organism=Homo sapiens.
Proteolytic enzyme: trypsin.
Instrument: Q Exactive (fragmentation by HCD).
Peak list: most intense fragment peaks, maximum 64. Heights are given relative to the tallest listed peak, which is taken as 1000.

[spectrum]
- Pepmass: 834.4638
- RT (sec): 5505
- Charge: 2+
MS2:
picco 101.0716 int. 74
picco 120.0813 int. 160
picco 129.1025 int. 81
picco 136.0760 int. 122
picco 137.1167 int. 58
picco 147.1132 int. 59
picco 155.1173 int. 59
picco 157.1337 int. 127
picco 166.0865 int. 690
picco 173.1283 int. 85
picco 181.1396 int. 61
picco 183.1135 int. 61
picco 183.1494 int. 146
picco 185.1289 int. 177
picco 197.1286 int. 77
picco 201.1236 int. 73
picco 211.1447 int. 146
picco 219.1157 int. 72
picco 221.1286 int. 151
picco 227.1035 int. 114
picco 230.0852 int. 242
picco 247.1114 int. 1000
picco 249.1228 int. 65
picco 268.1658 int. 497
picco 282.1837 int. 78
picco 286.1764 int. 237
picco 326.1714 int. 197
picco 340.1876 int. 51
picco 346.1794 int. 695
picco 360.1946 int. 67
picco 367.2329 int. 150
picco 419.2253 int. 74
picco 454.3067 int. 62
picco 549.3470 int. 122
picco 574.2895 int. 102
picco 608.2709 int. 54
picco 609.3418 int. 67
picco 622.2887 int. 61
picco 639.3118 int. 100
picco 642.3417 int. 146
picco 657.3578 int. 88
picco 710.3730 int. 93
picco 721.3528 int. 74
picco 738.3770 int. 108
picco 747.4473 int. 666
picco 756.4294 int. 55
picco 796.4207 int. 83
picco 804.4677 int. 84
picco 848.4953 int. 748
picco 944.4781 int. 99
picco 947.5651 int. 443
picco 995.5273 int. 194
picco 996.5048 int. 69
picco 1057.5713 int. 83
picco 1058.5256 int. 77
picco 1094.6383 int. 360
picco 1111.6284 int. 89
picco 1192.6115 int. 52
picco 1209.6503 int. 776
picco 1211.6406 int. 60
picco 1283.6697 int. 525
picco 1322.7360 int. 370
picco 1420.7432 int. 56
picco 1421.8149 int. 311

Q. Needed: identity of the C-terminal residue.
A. Arginine, symbol R.

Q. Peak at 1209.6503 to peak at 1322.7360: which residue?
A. The match is leucine or isoleucine (L/I): gap 113.0857, residue mass 113.0841.

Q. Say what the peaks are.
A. y1+ +R(+6.02) = 181.1396, y2+ +T = 282.1837, y5+ +PLG = 549.3470, y7+ +PT = 747.4473, y8+ +T = 848.4953, y9+ +V = 947.5651, y10+ +F = 1094.6383, y11+ +D = 1209.6503, y12+ +L = 1322.7360, y13+ +V = 1421.8149, b2+ +VM(+15.99) = 247.1114, b3+ +V = 346.1794, b5+ +LD = 574.2895, b6+ +F = 721.3528, b2-CH4SO+ = 183.1135, b6-CH4SO+ = 657.3578, b7-CH4SO+ = 756.4294, a2+ = 219.1157, int VT-CO = 173.1283, int PL-CO = 183.1494, int VT = 201.1236, int PL = 211.1447, int PLG = 268.1658, int M(+15.99)VL = 360.1946, immonium F = 120.0813

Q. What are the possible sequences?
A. VM(+15.99)VLDFVTPTPLGTR(+6.02) - 99%

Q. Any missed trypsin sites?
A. No missed cleavages.

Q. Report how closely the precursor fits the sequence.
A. theoretical_mz=834.4603; error=+4.2 ppm.